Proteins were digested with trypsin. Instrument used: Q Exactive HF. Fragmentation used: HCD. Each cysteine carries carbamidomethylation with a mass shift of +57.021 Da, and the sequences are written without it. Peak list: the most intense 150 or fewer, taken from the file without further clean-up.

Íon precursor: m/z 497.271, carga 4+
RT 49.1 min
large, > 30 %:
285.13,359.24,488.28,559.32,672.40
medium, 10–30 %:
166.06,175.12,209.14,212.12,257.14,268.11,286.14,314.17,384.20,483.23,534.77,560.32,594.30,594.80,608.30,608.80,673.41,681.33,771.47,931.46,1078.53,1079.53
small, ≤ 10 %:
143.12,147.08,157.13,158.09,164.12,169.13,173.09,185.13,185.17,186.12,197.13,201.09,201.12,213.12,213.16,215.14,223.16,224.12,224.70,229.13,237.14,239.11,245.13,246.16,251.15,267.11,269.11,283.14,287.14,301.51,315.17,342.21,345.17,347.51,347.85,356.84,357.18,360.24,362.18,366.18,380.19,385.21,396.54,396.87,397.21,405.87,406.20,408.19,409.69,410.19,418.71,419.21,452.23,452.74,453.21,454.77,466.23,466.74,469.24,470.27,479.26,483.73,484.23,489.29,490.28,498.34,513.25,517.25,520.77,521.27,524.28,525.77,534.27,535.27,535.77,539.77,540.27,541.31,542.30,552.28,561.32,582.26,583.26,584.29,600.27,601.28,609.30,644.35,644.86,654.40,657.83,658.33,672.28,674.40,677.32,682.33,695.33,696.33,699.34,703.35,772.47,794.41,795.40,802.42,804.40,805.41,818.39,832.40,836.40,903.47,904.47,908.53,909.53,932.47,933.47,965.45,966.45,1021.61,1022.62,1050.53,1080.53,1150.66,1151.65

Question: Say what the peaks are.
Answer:
* 175.12 = y1 +R
* 246.16 = y2 +A
* 359.24 = y3 +L
* 488.28 = y4 +E
* 559.32 = y5 +A
* 672.40 = y6 +L
* 771.47 = y7 +V
* 908.53 = y8 +H
* 454.77 = y8++
* 1021.61 = y9 +L
* 1150.66 = y10 +E
* 285.13 = b2 +FH
* 384.20 = b3 +V
* 513.25 = b4 +E
* 600.27 = b5 +S
* 699.34 = b6 +V
* 836.40 = b7 +H
* 418.71 = b7++
* 965.45 = b8 +E
* 483.23 = b8++
* 1078.53 = b9 +L
* 539.77 = b9++
* 608.30 = b10++ +H
* 405.87 = b10+++
* 657.83 = b11++ +V
* 158.09 = y1-NH3
* 229.13 = y2-NH3
* 342.21 = y3-NH3
* 470.27 = y4-H2O
* 541.31 = y5-H2O
* 542.30 = y5-NH3
* 654.40 = y6-H2O
* 681.33 = b6-H2O
* 818.39 = b7-H2O
* 257.14 = a2
* 1050.53 = a9
* 157.13 = int(LA-CO)
* 173.09 = int(AE-CO)
* 185.13 = int(LA)
* 185.17 = int(VL-CO)
* 201.09 = int(AE)
* 209.14 = int(HV-CO)
* 213.16 = int(VL)
* 223.16 = int(LH-CO)
* 237.14 = int(HV)
* 239.11 = int(HE-CO)
* 251.15 = int(LH)
* 267.11 = int(HE)
* 314.17 = int(LAE)
* 362.18 = int(HEL-H2O)
* 366.18 = int(HVE)
* 380.19 = int(HEL)
* 385.21 = int(AELA)
* 453.21 = int(HVES)
* 479.26 = int(VHEL)
* 517.25 = int(HELH)
* 286.14 = b2 isotope
* 287.14 = b2 2nd isotope
* 315.17 = int(LAE) isotope
* 360.24 = y3 isotope
* 406.20 = b10+++ isotope
* 419.21 = b7++ isotope
* 483.73 = b8++ isotope
* 484.23 = b8++ 2nd isotope
* 489.29 = y4 isotope
* 540.27 = b9++ isotope
* 560.32 = y5 isotope
* 561.32 = y5 2nd isotope
* 601.28 = b5 isotope
* 608.80 = b10++ isotope
* 658.33 = b11++ isotope
* 673.41 = y6 isotope
* 682.33 = b6-H2O isotope
* 772.47 = y7 isotope
* 909.53 = y8 isotope
* 966.45 = b8 isotope
* 1022.62 = y9 isotope
* 1079.53 = b9 isotope
* 1080.53 = b9 2nd isotope
* 1151.65 = y10 isotope

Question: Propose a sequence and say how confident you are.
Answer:
1. FHVESVHELHVLAELAR [99%]

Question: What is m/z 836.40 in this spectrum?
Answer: Peak at m/z 836.40, assigned b7: the first 7 residues (FHVESVH), charge 1+.

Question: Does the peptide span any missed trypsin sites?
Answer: Zero missed sites.

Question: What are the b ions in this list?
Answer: b2, b3, b4, b5, b6, b7, b8, b9, b10 and b11.